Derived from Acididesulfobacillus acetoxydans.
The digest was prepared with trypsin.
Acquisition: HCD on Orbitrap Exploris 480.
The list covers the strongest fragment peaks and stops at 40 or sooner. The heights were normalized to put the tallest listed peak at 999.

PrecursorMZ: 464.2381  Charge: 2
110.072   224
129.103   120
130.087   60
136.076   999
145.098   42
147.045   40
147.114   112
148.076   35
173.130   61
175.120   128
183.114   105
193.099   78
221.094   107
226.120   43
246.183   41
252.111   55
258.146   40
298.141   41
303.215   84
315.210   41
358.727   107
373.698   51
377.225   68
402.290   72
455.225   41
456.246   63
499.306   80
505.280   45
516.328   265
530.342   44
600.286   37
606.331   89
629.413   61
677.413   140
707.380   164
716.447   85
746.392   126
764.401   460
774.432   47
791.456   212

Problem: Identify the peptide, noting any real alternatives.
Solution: YGTTQMVK
Posterior probability: 99%

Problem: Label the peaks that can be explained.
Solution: 147.11 is y1 +K | 246.18 is y2 +V | 377.23 is y3 +M | 505.28 is y4 +Q | 606.33 is y5 +T | 707.38 is y6 +T | 764.40 is y7 +G | 221.09 is b2 +YG | 129.10 is y1-H2O | 130.09 is y1-NH3 | 746.39 is y7-H2O | 373.70 is y7-H2O++ | 193.10 is a2 | 136.08 is imm Y